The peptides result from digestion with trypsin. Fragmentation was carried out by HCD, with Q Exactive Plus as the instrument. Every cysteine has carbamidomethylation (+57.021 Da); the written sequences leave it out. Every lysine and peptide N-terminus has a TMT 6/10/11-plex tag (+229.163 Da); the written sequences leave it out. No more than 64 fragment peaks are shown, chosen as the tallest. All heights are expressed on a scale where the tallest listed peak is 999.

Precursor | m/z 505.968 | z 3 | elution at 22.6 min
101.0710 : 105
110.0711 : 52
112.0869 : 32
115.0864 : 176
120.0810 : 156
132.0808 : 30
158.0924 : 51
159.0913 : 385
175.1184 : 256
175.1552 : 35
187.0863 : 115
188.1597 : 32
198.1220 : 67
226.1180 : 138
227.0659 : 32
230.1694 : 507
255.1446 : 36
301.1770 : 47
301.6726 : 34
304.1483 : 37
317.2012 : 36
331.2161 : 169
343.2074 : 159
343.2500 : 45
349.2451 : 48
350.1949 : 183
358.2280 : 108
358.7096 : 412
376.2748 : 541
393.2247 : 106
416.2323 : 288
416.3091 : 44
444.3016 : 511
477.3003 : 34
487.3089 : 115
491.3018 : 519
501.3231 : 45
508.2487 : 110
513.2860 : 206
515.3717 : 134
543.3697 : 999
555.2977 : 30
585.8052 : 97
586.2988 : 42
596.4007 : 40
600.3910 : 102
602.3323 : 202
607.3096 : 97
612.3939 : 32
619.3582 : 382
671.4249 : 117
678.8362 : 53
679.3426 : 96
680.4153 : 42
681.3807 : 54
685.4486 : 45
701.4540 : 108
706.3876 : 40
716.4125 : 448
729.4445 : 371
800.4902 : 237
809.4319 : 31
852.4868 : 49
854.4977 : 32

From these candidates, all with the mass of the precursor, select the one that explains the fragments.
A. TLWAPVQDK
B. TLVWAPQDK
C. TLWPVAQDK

Selected: B, TLVWAPQDK. b and y ions that find a matching peak: 5 for A, 10 for B and 5 for C.

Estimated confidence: 99%
Annotated peaks: 376.2748 (y1+), 491.3018 (y2+), 619.3582 (y3+), 716.4125 (y4+), 358.7096 (y4++), 331.2161 (b1+), 444.3016 (b2+), 543.3697 (b3+), 729.4445 (b4+), 800.4902 (b5+), 602.3323 (y3-NH3+), 301.1770 (y3-H2O++), 301.6726 (y3-NH3++), 350.1949 (y4-NH3++), 416.3091 (a2+), 515.3717 (a3+), 701.4540 (a4+), 198.1220 (internal PQ-CO), 226.1180 (internal PQ), 101.0710 (imm(Q)), 159.0913 (imm(W)), 230.1694 (cleaved tag)